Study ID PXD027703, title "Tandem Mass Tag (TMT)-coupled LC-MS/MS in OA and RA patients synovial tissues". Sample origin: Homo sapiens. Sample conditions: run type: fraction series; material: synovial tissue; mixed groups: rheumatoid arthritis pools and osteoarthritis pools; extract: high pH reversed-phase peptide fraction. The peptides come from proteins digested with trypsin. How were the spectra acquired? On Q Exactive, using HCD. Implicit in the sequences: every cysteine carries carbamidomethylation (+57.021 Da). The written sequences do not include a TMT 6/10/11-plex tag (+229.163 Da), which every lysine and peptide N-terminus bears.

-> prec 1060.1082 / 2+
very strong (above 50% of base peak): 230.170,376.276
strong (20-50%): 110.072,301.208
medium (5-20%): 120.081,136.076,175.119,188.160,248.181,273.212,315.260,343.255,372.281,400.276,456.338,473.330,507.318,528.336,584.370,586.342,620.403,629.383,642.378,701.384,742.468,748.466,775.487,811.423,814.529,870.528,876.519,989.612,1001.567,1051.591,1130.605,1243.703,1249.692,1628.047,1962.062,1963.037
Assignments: 376.276: y1 +K | 507.318: y2 +M | 620.403: y3 +I | 748.466: y4 +Q | 876.519: y5 +Q | 989.612: y6 +L | 1249.692: y8 +ME | 301.208: b1 +A | 400.276: b2 +V | 528.336: b3 +Q | 629.383: b4 +T | 742.468: b5 +L | 870.528: b6 +Q | 1001.567: b7 +M | 1130.605: b8 +E | 1243.703: b9 +L | 273.212: a1 | 372.281: a2 | 1051.591: parent-NH3^2 | 230.170: whole tag
Ranked matches:
1) AVQTLQMELQQIMK: 99%
Share of listed intensity explained: 66%
Cleavages seen: 13 of 13
Protein: Glutamine--fructose-6-phosphate aminotransferase [isomerizing] 1 (GFPT1, Q06210)
Organism: Homo sapiens
Residues the ladder does not order: none